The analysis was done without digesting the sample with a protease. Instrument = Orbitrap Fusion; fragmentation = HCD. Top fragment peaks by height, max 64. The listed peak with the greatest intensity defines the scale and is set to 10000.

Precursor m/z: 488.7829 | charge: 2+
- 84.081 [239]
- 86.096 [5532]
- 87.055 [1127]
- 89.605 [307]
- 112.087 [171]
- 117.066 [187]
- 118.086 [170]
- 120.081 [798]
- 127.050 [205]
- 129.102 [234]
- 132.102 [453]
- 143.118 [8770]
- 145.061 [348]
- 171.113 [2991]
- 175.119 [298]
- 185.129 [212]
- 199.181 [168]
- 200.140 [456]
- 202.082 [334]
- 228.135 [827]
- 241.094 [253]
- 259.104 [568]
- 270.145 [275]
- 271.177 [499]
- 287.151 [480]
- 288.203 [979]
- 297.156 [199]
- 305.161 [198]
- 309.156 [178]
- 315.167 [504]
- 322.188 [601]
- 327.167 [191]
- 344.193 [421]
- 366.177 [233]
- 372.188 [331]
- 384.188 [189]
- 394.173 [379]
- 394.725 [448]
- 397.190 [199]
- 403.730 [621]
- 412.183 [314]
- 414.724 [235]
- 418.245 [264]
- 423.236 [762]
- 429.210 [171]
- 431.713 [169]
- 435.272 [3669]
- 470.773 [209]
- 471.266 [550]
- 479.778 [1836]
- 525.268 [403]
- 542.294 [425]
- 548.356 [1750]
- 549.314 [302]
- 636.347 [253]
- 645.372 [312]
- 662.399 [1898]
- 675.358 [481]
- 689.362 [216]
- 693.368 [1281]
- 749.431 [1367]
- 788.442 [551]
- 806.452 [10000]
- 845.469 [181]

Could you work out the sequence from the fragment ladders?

The precursor is at m/z 488.7829, its charge is 2+, and its neutral mass is 975.551 Da.

Series: y; read from: C-terminus; start: water plus a proton (19.018):
y1 132.102: +113.084 = L/I
y2 288.203: +156.101 = R
y3 435.272: +147.069 = F
y4 548.356: +113.084 = L/I
y5 662.399: +114.043 = N
y6 749.431: +87.032 = S
y7 806.452: +57.021 = G
Step from the last y ion to MH+: 170.11 = a gap (could be A + V, or G + L/I, in either order)

b series, N-terminal end first, starting from the mass of a proton (1.007):
b2 171.113: +170.106 = a gap (could be A + V, or G + L/I, in either order)
b3 228.135: +57.022 = G
b4 315.167: +87.032 = S
b5 429.210: +114.043 = N
b6 542.294: +113.084 = L/I
b7 689.362: +147.068 = F
b8 845.469: +156.107 = R
Spacing between the final b ion and MH+ minus water: 113.08 = L/I

These singly charged ions give only part of the sequence: <170.106>GSNLFRL. L stands for leucine or isoleucine, which have the same mass.

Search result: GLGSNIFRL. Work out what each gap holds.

GL weighs 170.106, for the gap of 170.106.
Whole peptide: calculated 975.550 Da, measured 975.551.

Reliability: 0.99
Marked peaks:
- 86.096: immonium L/I
- 87.055: immonium N
- 112.087: immonium R-17
- 117.066: internal GS-28
- 120.081: immonium F
- 127.050: internal GS-18
- 132.102: y1
- 143.118: a2
- 145.061: internal GS
- 171.113: b2
- 200.140: a3
- 202.082: internal SN
- 228.135: b3
- 241.094: internal GSN-18
- 259.104: internal GSN
- 271.177: y2-17
- 288.203: y2
- 297.156: b4-18
- 315.167: b4
- 372.188: internal LGSN
- 394.725: y7-18^2
- 403.730: y7^2
- 412.183: b5-17
- 414.724: b8-17^2
- 418.245: y3-17
- 423.236: b8^2
- 429.210: b5
- 435.272: y3
- 479.778: parent-18^2
- 525.268: b6-17
- 542.294: b6
- 548.356: y4
- 645.372: y5-17
- 662.399: y5
- 689.362: b7
- 749.431: y6
- 788.442: y7-18
- 806.452: y7
- 845.469: b8